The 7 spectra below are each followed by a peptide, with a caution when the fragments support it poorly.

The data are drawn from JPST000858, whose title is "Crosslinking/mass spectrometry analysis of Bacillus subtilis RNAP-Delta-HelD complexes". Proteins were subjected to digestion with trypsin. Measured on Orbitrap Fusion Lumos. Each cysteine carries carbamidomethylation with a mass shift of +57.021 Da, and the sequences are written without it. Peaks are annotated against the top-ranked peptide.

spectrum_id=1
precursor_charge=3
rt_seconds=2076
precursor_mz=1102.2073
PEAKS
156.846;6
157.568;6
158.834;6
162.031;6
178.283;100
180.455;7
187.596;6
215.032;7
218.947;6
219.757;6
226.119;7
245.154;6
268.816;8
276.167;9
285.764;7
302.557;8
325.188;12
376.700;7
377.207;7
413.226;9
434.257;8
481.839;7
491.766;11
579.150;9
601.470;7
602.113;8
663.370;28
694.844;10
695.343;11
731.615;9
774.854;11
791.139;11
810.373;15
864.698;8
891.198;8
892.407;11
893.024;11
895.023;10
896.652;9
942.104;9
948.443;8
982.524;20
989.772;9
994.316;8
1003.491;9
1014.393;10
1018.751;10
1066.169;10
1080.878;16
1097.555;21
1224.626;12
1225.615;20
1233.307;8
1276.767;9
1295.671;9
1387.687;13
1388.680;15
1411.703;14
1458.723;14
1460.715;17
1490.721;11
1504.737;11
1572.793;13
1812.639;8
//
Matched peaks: {"276.167": "y2 +TR", "413.226": "y3 +H", "663.370": "y5 +HL", "982.524": "y8 +GYV", "491.766": "y8^2+", "1097.555": "y9 +N(deam)", "1225.615": "y10 +Q", "1388.680": "y11 +Y", "694.844": "y11^2+", "1572.793": "y13 +LA", "774.854": "b15^2+", "810.373": "b16^2+ +A", "1458.723": "y26-H2O^2+", "695.343": "y11^2+ iso1"}
Candidate: EGAIGEGMVFKDANEALLAYQN(deam)GYVHLHTR
Match confidence: toss-up, 45%
Competing matches: EGAIGEGMVFKDANEAILAYQN(deam)GYVHLHTR (toss-up, 45%)

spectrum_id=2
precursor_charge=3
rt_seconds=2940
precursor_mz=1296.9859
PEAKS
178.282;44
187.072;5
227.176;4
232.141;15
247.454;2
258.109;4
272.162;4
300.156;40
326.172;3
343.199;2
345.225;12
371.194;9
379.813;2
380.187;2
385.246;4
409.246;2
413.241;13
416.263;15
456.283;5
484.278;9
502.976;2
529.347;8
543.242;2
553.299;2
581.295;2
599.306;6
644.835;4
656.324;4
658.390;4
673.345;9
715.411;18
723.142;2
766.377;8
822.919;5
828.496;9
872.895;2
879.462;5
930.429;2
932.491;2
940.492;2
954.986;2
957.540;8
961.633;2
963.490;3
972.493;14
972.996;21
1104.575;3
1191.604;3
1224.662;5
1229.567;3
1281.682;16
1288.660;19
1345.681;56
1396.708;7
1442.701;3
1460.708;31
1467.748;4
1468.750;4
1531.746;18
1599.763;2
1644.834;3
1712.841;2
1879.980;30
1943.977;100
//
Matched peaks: {"232.141": "y2 +GR", "345.225": "y3 +L", "416.263": "y4 +A", "529.347": "y5 +L", "658.390": "y6 +E", "715.411": "y7 +G", "828.496": "y8 +L", "957.540": "y9 +E", "1104.575": "y10 +M(ox)", "1191.604": "y11 +S", "1288.660": "y12 +P", "644.835": "y12^2+", "1345.681": "y13 +G", "673.345": "y13^2+", "1460.708": "y14 +D", "1531.746": "y15 +A", "766.377": "y15^2+", "1644.834": "y16 +L", "822.919": "y16^2+", "879.462": "y17^2+ +I", "1943.977": "y19 +GE", "972.493": "y19^2+", "1224.662": "y12-CH4SO", "1281.682": "y13-CH4SO", "1396.708": "y14-CH4SO", "1442.701": "y14-H2O", "1467.748": "y15-CH4SO", "1879.980": "y19-CH4SO", "940.492": "y19-CH4SO^2+", "963.490": "y19-H2O^2+", "187.072": "internal GE", "227.176": "internal IL", "300.156": "internal GEI", "343.199": "internal VSVG", "371.194": "internal GELA", "413.241": "internal GEIL", "456.283": "internal EVVK", "972.996": "y19^2+ iso1", "1468.750": "y15-CH4SO iso1"}
Candidate: TCYNQRPIVSVGDEVVKGEILADGPSM(ox)ELGELALGR
Match confidence: very likely, 90%
Formula: C166H274N46O57S2
Bonds covered: 17 of 35

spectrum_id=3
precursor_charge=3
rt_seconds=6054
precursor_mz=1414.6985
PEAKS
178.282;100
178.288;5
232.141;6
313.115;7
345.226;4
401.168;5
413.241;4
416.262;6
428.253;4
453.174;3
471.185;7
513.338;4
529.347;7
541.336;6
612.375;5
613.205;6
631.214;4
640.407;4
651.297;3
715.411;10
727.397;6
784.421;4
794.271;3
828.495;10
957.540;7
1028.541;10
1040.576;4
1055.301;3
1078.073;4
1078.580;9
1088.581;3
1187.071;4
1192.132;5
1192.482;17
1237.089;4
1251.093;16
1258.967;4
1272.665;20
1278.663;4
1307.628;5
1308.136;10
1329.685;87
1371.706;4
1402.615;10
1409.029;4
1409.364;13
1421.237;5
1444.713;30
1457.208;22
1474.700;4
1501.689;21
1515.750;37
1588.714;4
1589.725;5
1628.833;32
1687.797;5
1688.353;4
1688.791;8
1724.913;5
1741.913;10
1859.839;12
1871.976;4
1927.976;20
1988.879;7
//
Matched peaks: {"232.141": "y2 +GR", "345.226": "y3 +L", "416.262": "y4 +A", "529.347": "y5 +L", "715.411": "y7 +GE", "828.495": "y8 +L", "957.540": "y9 +E", "1088.581": "y10 +M", "1272.665": "y12 +PS", "1329.685": "y13 +G", "1444.713": "y14 +D", "1515.750": "y15 +A", "1628.833": "y16 +L", "1741.913": "y17 +I", "1927.976": "y19 +GE", "1028.541": "y20^2+ +K", "1078.073": "y21^2+ +V", "1192.132": "y23^2+ +EV", "1724.913": "y33^2+", "313.115": "b3 +SN(-nh3)Q", "471.185": "b5 +GT", "631.214": "b6 +C", "1192.482": "b10", "1402.615": "b12 +PI", "1501.689": "b13 +V", "1588.714": "b14 +S", "1687.797": "b15 +V", "1859.839": "b17 +GD", "1988.879": "b18 +E", "1251.093": "b23^2+", "1307.628": "b24^2+ +I", "1457.208": "b27^2+ +LAD", "453.174": "b5-H2O", "613.205": "b6-H2O", "1409.029": "parent-NH3^3+", "401.168": "internal VGDE", "413.241": "internal GEIL", "428.253": "internal KGEI", "1078.580": "y21^2+ iso1", "1308.136": "b24^2+ iso1", "1409.364": "parent-NH3^3+ iso1", "1589.725": "b14 iso1", "1688.791": "b15 iso1"}
Candidate: SN(-nh3)QGTCYNQRPIVSVGDEVVKGEILADGPSMELGELALGR
Match confidence: toss-up, 60%
Competing matches: SNQ(-nh3)GTCYNQRPIVSVGDEVVKGEILADGPSMELGELALGR (long shot, 15%)

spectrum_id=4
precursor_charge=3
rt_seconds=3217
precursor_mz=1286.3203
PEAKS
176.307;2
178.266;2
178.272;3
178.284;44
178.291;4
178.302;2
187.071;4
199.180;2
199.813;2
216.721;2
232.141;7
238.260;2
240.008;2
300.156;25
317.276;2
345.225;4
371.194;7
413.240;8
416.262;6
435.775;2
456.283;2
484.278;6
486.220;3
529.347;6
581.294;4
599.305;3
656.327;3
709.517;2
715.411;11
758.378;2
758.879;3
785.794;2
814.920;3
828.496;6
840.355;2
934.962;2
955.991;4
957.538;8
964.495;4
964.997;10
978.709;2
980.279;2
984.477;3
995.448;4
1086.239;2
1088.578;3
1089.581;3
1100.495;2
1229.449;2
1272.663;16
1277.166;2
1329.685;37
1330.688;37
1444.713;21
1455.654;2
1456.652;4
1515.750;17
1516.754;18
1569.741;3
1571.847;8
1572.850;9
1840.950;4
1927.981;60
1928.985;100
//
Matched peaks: no ion series assigned
Candidate: no reliable match

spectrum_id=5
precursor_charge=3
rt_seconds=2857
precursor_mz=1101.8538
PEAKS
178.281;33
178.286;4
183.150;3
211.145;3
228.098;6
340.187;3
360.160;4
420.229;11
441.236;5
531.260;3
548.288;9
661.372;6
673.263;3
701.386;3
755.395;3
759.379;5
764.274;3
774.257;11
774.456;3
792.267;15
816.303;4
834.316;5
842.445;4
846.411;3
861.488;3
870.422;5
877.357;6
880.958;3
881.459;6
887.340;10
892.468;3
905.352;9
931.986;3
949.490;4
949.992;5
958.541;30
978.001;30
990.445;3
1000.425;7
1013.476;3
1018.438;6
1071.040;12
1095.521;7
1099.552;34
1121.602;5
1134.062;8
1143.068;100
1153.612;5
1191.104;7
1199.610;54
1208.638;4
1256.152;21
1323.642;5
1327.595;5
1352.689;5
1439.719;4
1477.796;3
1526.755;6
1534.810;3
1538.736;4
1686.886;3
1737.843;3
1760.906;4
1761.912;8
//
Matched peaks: {"420.229": "y3 +CLK", "548.288": "y4 +Q", "661.372": "y5 +L", "774.456": "y6 +L", "861.488": "y7 +S", "958.541": "y8 +P", "1121.602": "y9 +Y", "1208.638": "y10 +S", "1352.689": "y12 +GS", "1439.719": "y13 +S", "1526.755": "y14 +S", "531.260": "y4-NH3"}
Candidate: CAAAGTECLISGWGNTKSSGSSYPSLLQCLK
Match confidence: very likely, 90%
Formula: C139H223N39O48S3
Bonds covered: 11 of 30

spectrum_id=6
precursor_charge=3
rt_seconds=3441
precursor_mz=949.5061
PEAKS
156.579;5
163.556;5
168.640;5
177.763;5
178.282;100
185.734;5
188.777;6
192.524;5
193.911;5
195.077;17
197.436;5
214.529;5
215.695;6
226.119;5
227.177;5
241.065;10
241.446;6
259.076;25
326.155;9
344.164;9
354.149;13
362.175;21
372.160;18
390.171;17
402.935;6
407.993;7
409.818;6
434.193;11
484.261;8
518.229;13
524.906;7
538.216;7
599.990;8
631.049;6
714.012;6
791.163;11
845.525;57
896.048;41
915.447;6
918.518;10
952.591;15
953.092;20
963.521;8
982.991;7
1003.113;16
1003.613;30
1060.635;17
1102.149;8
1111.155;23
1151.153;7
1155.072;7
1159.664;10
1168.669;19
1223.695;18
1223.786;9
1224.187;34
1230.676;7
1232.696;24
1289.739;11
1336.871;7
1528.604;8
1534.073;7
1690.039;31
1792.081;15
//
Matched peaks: {"1223.786": "y11", "1336.871": "y12 +L", "1690.039": "y15 +PQQ", "845.525": "y15^2+", "896.048": "y16^2+ +T", "952.591": "y17^2+ +I", "1060.635": "y19^2+ +ES", "1111.155": "y20^2+ +T", "1168.669": "y21^2+ +D", "1232.696": "y22^2+ +Q", "1102.149": "y20-H2O^2+", "1159.664": "y21-H2O^2+", "1223.695": "y22-H2O^2+", "1224.187": "y22-NH3^2+", "354.149": "a3", "953.092": "y17^2+ iso1"}
Candidate: M(ox)SFQDTESITPQQLINIRPVIASIK at M+1
Match confidence: very likely, 90%
Formula: C125H209N33O40S
Bonds covered: 9 of 24

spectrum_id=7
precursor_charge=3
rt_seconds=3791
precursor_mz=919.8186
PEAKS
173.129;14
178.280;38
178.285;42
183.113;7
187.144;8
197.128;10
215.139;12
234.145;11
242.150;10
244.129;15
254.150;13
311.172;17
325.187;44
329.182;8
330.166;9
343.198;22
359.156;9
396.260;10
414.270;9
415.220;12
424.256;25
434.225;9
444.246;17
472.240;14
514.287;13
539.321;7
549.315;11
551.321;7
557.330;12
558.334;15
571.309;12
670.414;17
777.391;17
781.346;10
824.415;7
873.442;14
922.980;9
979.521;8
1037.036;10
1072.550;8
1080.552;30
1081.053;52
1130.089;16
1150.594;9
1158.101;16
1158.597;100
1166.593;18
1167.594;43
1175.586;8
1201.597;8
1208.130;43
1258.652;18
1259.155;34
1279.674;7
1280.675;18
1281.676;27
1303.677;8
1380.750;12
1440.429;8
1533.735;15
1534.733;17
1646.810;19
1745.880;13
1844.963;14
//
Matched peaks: {"234.145": "y2 +SK", "434.225": "y4 +AQ(deam)", "1175.586": "y10", "1303.677": "y11 +K", "1533.735": "y13 +DD", "1646.810": "y14 +L", "1745.880": "y15 +V", "873.442": "y15^2+", "1844.963": "y16 +V", "922.980": "y16^2+", "979.521": "y17^2+ +I", "1037.036": "y18^2+ +D", "1080.552": "y19^2+ +S", "1130.089": "y20^2+ +V", "1158.597": "y21^2+ +G", "1208.130": "y22^2+ +V", "1258.652": "y23^2+ +T", "242.150": "b3 +AGI", "343.198": "b4 +T", "325.187": "b4-H2O", "424.256": "b5-H2O", "244.129": "internal GVS", "359.156": "internal DDK", "415.220": "internal VSDI", "472.240": "internal LDDK", "1081.053": "y19^2+ iso1", "1259.155": "y23^2+ iso1", "1534.733": "y13 iso1"}
Candidate: AGITVGVSDIVVLDDKQEILEEAQ(deam)SK
Match confidence: very likely, 95%
Formula: C119H201N29O45
Bonds covered: 15 of 25